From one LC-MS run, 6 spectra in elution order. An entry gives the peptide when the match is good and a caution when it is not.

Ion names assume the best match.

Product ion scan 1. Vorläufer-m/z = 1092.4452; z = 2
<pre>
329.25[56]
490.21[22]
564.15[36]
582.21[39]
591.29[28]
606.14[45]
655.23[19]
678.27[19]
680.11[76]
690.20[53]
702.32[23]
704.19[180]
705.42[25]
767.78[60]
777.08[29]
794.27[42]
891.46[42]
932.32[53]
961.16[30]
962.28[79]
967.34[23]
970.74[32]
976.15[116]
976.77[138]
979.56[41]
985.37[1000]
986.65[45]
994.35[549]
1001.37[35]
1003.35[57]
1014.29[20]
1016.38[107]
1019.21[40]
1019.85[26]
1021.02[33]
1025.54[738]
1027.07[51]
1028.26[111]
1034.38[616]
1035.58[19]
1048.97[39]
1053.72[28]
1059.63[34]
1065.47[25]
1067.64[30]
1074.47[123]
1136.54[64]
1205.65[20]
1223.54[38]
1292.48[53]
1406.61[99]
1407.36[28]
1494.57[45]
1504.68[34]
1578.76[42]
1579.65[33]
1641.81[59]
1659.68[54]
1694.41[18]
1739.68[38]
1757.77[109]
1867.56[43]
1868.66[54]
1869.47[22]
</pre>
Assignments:
ion	m/z
y3	329.25
b2	490.21
y6-H3PO4	582.21
b3	591.29
y13-H3PO4++	655.23
y6	680.11
b4	690.20
y13++	704.19
y7	794.27
b6	891.46
y8	961.16
b7	962.28
b9	1136.54
b10	1223.54
b11-H3PO4	1292.48
b12-H3PO4	1406.61
y13	1407.36
y14	1494.57
b12	1504.68
y16	1694.41
b15-H3PO4	1757.77
Possible identities:
1) (tmt)-METVSNASSSS(ph)NPSS(ph)PGR [moderate, 80%]
2) (tmt)-METVSNASSSS(ph)NPS(ph)SPGR [very weak, 15%]
Neutral mass: 2182.876 Da

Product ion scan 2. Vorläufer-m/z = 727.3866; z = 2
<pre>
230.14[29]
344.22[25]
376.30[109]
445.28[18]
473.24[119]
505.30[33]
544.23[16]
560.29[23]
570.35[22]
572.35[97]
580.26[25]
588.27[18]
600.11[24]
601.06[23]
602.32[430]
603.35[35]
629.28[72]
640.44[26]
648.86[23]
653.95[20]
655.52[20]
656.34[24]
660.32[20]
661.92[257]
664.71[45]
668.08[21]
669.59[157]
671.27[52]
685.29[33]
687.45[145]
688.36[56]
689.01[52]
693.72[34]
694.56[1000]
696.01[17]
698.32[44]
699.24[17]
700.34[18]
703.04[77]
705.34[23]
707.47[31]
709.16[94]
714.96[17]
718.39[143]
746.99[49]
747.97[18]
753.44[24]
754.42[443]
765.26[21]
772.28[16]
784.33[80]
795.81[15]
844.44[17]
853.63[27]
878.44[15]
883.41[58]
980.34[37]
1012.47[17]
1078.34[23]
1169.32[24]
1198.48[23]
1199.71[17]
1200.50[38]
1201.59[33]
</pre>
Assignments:
ion	m/z
b1	344.22
y1	376.30
a2	445.28
b2	473.24
y2	505.30
b3	572.35
y3	602.32
y3 isotope	603.35
b4	671.27
y4-H3PO4	685.29
precursor-H2O++	718.39
b5-H3PO4	754.42
y5-H3PO4	784.33
y6-H3PO4	883.41
b7	1078.34
Possible identities:
1) (tmt)-NEVVT(ph)PEK(tmt) [very strong, 99%]
Explained intensity: 37%
Bond coverage: 7 of 7
Neutral mass: 1452.759 Da

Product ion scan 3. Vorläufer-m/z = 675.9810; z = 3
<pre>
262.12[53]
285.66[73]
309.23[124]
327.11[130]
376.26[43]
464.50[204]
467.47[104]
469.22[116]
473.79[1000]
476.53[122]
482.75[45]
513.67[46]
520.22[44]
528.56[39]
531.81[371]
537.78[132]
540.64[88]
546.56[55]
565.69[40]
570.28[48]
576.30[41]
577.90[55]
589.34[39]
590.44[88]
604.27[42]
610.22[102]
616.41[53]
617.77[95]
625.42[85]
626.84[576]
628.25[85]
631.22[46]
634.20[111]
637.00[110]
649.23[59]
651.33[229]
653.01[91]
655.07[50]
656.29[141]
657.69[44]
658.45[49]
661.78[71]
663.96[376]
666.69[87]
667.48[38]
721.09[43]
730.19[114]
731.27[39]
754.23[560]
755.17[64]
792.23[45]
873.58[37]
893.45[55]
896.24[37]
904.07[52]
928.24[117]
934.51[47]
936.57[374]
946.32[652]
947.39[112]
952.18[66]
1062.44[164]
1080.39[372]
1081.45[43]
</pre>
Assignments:
ion	m/z
y2	262.12
y10++	473.79
y11++	537.78
b7++ or b8-H3PO4++	540.64
b8++	589.34
b9++	617.77
y13-NH3++ or y13-H2O++	628.25
y6	634.20
y13++	637.00
b4-H3PO4	656.29
b4	754.23
b4 isotope	755.17
y8	792.23
y10	946.32
y10 isotope	947.39
b7-H2O	1062.44
b7	1080.39
b7 isotope	1081.45
Possible identities:
1) (tmt)-S(ph)VEEPTQPGGTGLSDSR [very strong, 99%]
Explained intensity: 45%
Bond coverage: 7 of 16
Neutral mass: 2024.921 Da

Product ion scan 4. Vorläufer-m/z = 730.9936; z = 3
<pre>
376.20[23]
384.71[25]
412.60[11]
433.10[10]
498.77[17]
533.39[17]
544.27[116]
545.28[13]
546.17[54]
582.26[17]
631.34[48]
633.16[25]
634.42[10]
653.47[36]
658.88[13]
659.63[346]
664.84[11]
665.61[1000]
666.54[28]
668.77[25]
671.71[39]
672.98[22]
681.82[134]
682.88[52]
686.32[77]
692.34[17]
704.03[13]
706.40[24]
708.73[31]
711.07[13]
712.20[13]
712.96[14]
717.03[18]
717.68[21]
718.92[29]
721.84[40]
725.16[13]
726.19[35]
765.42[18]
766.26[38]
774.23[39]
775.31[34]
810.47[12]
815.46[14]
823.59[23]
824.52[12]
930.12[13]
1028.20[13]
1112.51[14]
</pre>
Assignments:
ion	m/z
y1	376.20
y5++	384.71
y3	544.27
y3 isotope	545.28
b4	546.17
y11-H3PO4++	717.68
y12-H3PO4++	774.23
Possible identities:
1) (tmt)-GSGDIS(ph)SDS(ph)IDHSPAK(tmt) [strong, 85%]
2) (tmt)-GSGDISS(ph)DS(ph)IDHSPAK(tmt) [very weak, 10%]
Explained intensity: 11%
Bond coverage: 4 of 15
Neutral mass: 2189.959 Da

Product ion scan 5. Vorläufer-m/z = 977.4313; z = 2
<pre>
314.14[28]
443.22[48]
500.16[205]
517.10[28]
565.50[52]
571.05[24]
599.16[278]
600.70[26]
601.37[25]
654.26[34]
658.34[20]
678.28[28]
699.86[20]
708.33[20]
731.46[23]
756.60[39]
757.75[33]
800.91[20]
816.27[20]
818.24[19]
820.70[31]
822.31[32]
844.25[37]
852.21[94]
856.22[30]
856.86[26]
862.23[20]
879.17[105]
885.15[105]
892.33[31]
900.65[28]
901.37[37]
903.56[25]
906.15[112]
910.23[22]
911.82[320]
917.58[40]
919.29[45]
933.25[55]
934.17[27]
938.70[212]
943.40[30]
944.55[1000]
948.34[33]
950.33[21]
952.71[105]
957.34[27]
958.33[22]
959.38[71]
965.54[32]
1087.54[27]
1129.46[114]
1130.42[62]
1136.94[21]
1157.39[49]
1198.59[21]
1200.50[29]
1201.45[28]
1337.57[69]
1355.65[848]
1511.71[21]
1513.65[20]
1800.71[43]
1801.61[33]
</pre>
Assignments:
ion	m/z
b3	314.14
b4	443.22
b5	500.16
b6	599.16
y6	654.26
y7-NH3	708.33
y8	822.31
y9	879.17
y18-H2O++	911.82
a9	950.33
y10-NH3	959.38
y11	1157.39
y13-H2O	1337.57
y13	1355.65
y15	1511.71
b16-H2O	1513.65
Possible identities:
1) (ac)-AEAEGVPTT(ph)PGPASGSTFR [strong, 90%]
2) (ac)-AEAEGVPT(ph)TPGPASGSTFR [very weak, 5%]
Explained intensity: 42%
Bond coverage: 8 of 18
Neutral mass: 1952.848 Da

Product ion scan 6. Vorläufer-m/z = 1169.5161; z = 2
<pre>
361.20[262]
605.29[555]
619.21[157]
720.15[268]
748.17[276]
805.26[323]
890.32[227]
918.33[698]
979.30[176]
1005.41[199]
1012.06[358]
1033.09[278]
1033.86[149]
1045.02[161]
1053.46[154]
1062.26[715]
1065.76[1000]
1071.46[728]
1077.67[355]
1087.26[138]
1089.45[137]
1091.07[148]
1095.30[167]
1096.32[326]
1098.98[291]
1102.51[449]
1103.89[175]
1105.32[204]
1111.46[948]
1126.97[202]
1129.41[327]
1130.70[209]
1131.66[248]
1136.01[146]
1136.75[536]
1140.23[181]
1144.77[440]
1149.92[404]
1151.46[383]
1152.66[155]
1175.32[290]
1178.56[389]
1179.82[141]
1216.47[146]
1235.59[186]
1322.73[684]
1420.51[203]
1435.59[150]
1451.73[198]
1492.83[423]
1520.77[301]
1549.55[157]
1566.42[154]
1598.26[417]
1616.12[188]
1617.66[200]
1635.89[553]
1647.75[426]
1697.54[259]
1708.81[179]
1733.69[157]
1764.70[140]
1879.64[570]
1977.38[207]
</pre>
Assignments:
ion	m/z
y3	361.20
y5	605.29
b4	619.21
y6	720.15
b5	748.17
b6	805.26
a7	890.32
b7 or y8-H3PO4	918.33
y9-H3PO4	1005.41
y10-H3PO4	1062.26
b8	1065.76
y11-H3PO4	1175.32
b9	1178.56
b10	1235.59
b11	1322.73
y12	1420.51
y13-H3PO4	1435.59
b12	1451.73
y14-H3PO4	1492.83
b13-H3PO4	1520.77
b14-H3PO4	1635.89
y16-H3PO4	1708.81
b14	1733.69
b15-H3PO4	1764.70
b16-H3PO4	1879.64
Possible identities:
1) (tmt)-SSQSEGIFLGSES(ph)DEDSVR [strong, 95%]
2) (tmt)-SSQSEGIFLGS(ph)ESDEDSVR [very weak, 5%]
Explained intensity: 46%
Bond coverage: 12 of 18
Neutral mass: 2337.018 Da

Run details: Sample origin: Homo sapiens. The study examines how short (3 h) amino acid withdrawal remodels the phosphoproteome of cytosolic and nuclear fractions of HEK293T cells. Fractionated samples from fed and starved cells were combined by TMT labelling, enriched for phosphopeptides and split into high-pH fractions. Nuclear/cytosolic fractionation; LysC/trypsin digestion, TMT labelling and pooling, Fe-NTA phosphopeptide enrichment, high-pH reversed-phase fractionation (6 fractions); nanoLC on Accucore150 C18, Orbitrap Fusion Lumos, SPS-MS3 TMT. Sample conditions: strain: HEK293T; material: cells; extract: phosphopeptide enrichment (Fe-NTA); fraction: 2. Protease for the digest: trypsin. Fragmentation was carried out by CID, with Orbitrap Fusion Lumos as the instrument. The fragment scans are low resolution (about ±0.5 m/z).